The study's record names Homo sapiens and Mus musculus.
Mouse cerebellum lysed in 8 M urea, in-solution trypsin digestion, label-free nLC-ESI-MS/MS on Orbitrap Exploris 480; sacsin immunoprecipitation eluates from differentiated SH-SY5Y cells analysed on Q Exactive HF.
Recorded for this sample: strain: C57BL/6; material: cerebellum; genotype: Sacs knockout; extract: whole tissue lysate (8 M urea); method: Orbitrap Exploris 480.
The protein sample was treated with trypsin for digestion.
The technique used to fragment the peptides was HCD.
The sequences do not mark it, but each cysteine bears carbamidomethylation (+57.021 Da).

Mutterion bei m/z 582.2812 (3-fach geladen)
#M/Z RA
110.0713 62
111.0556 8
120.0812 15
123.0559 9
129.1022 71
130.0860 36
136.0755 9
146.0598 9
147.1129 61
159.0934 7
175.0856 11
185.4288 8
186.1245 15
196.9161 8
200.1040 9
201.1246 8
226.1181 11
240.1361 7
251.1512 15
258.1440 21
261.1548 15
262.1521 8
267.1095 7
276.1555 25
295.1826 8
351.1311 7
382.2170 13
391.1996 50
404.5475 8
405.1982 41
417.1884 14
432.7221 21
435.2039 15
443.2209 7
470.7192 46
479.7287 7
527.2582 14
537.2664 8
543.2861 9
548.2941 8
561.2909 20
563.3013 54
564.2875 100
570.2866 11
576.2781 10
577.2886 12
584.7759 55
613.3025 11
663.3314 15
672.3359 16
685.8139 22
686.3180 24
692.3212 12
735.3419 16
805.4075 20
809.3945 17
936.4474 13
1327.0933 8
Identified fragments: 147.11 y1 +K; 276.16 y2 +E; 577.29 y4 +W[Oxidation]V; 692.32 y5 +D; 805.41 y6 +I; 936.45 y7 +M; 537.27 y8 2+ +H; 543.29 b4; 672.34 b5 +E; 809.39 b6 +H; 405.20 b6 2+; 470.72 b7 2+ +M; 527.26 b8 2+ +I; 584.78 b9 2+ +D; 685.81 b10 2+ +W[Oxidation]; 735.34 b11 2+ +V; 129.10 y1-H2O; 130.09 y1-NH3; 258.14 y2-H2O; 576.28 precursor-H2O 3+; 267.11 internal-EH; 110.07 imm H; 159.09 imm W; 686.32 b10 2+ isotope
Potential peptides:
#1 RKEEEHMIDW[Oxidation]VEK | 0.90
Elemental formula: C75H117N21O25S | Mass error: -1.9 ppm | Matched intensity: 54% | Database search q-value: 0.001 | From protein: ATP synthase peripheral stalk subunit b, mitochondrial (Atp5pb, Q9CQQ7) | Protein positions: 209-221 | Taxon: Mus musculus | Observed mass: 1743.822 Da | Order not shown by the fragments: R1-E4